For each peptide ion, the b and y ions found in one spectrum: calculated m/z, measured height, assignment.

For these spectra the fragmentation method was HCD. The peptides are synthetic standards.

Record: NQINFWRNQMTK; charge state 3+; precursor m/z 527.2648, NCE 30
147.113/12 y1
243.109/24 b2
248.160/11 y2
356.193/4 b3
379.201/4 y3
389.205/8 y6++
480.246/1 b7++
482.245/14 y7++
507.260/1 y4
555.779/23 y8++
612.801/99 y9++
621.302/4 y5
669.343/100 y10++
733.372/10 y11++
777.404/3 y6
959.485/1 b7
963.483/4 y7
1110.551/3 y8
1224.594/1 y9

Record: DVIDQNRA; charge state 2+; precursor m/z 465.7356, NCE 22
215.103/61 b2
244.632/1 y4++
246.156/1 y2
302.146/1 y5++
328.187/14 b3
358.688/60 y6++
360.199/8 y3
408.222/2 y7++
421.212/3 b7++
443.214/4 b4
488.258/18 y4
571.272/1 b5
603.284/83 y5
685.315/1 b6
716.369/100 y6
841.416/1 b7

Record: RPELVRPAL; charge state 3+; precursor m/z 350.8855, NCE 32
132.102/32 y1
203.139/8 y2
254.161/96 b2
300.192/23 y3
376.232/30 b6++
383.204/100 b3
424.759/17 b7++
456.293/56 y4
460.277/15 b8++
496.288/33 b4
555.361/76 y5
595.356/13 b5
668.445/12 y6
848.510/7 b7

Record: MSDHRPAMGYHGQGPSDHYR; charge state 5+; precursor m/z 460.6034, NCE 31
175.119/55 y1
219.080/8 b2
238.124/73 y3++
295.638/15 y4++
314.137/5 b5++
338.182/96 y2
385.176/56 y10+++
387.680/42 y6++
398.182/16 b7++
416.191/58 y7++
475.241/100 y3
490.212/6 b13+++
508.731/44 y9++
509.219/24 b14+++
558.248/6 y15+++
577.260/52 y10++
590.268/45 y4
610.281/7 y16+++
655.968/26 y17+++
677.300/58 y5
687.303/18 y12++
752.823/14 y13++
774.353/46 y6
788.341/16 y14++
831.374/83 y7
983.419/15 b9
1016.454/45 y9

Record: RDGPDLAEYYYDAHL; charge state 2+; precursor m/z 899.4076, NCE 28
269.161/100 y2
272.135/16 b2
329.157/2 b3
340.198/40 y3
427.704/2 b8++
455.225/15 y4
509.235/6 b9++
541.237/49 b5
590.767/9 b10++
618.288/14 y5
654.321/8 b6
672.299/2 b11++
725.358/12 b7
729.812/5 b12++
765.331/3 b13++
781.352/8 y6
833.860/37 b14++
854.400/33 b8
944.415/7 y7
1017.464/34 b9
1073.457/3 y8
1144.495/5 y9
1180.527/23 b10
1257.579/13 y10
1343.590/12 b11
1458.617/87 b12
1526.680/4 y13
1529.654/90 b13

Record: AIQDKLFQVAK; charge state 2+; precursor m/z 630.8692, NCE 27
147.113/32 y1
185.128/31 b2
218.150/49 y2
313.187/24 b3
317.218/22 y3
417.266/4 y7++
428.214/16 b4
445.277/14 y4
472.764/14 b8++
474.779/2 y8++
522.298/9 b9++
538.809/100 y9++
556.309/8 b5
557.816/3 b10++
592.345/35 y5
595.351/37 y10++
669.393/20 b6
705.429/47 y6
816.461/13 b7
833.524/35 y7
944.520/25 b8
948.551/71 y8
1043.588/28 b9
1076.610/68 y9
1114.625/21 b10

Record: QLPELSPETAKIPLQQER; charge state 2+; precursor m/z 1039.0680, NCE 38
175.119/13 y1
242.150/9 b2
304.162/2 y2
339.203/10 b3
432.220/5 y3
468.245/4 b4
560.279/5 y4
581.329/1 b5
673.363/3 y5
705.391/11 y12++
748.907/6 y13++
770.416/100 y6
805.449/2 y14++
883.500/27 y7
918.497/9 y16++
1011.595/21 y8
1082.632/18 y9
1183.679/17 y10
1312.722/5 y11
1409.775/61 y12
1496.807/19 y13
1609.891/5 y14
1835.986/4 y16

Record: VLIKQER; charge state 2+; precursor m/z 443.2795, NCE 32
175.119/100 y1
213.160/41 b2
337.203/21 y5++
393.745/35 y6++
432.220/35 y3
560.315/74 y4
673.399/76 y5

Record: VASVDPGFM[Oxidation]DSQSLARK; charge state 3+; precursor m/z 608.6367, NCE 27
147.113/2 y1
171.113/18 b2
258.145/5 b3
287.687/1 y5++
303.214/1 y2
357.213/1 b4
374.251/1 y3
395.233/1 y7++
452.746/1 y8++
472.240/2 b5
487.335/1 y4
526.264/1 y9++
574.367/2 y5
599.798/2 y10++
626.314/1 b7
628.309/3 y11++
676.835/100 y12++
702.426/1 y6
734.348/24 y13++
773.383/1 b8
783.883/7 y14++
789.458/3 y7
827.399/42 y15++
862.917/18 y16++
904.485/1 y8
1051.520/2 y9
1198.589/1 y10
1255.610/1 y11
1352.663/1 y12

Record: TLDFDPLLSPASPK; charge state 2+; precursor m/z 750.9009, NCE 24
147.113/1 y1
215.139/34 b2
244.166/11 y2
330.166/42 b3
331.198/3 y3
402.235/1 y4
455.274/13 y9++
477.234/7 b4
499.287/20 y5
512.787/3 y10++
586.320/32 y6
586.322/32 y11++
592.261/37 b5
643.835/2 y12++
689.314/1 b6
699.404/10 y7
802.398/4 b7
812.488/4 y8
909.540/100 y9
915.482/9 b8
1002.514/5 b9
1024.567/30 y10
1099.567/1 b10
1170.604/1 b11
1171.636/17 y11
1257.636/2 b12
1286.663/40 y12
1399.747/1 y13

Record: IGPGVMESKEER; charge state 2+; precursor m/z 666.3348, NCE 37
171.113/3 b2
175.119/23 y1
304.162/22 y2
433.204/7 y3
454.711/8 y7++
504.245/4 y8++
532.756/8 y9++
561.299/8 y4
581.282/34 y10++
609.793/24 y11++
648.331/35 y5
777.374/39 y6
908.414/100 y7
1007.483/18 y8
1064.504/38 y9
1161.557/7 y10
1218.578/7 y11

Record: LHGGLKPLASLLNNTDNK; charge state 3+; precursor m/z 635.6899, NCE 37
147.113/16 y1
251.150/100 b2
261.156/33 y2
308.172/12 b3
352.216/7 b7++
365.193/18 b4
376.183/13 y3
408.758/2 b8++
477.230/14 y4
478.277/19 b5
487.793/7 b10++
544.335/8 b11++
591.273/14 y5
606.372/11 b6
650.349/2 y12++
657.898/1 b13++
703.425/2 b7
705.316/33 y6
816.509/2 b8
818.400/26 y7
827.960/2 y16++
887.546/2 b9
931.484/8 y8
974.578/5 b10
1018.516/18 y9
1087.662/4 b11
1089.553/12 y10
1202.638/3 y11
1299.690/16 y12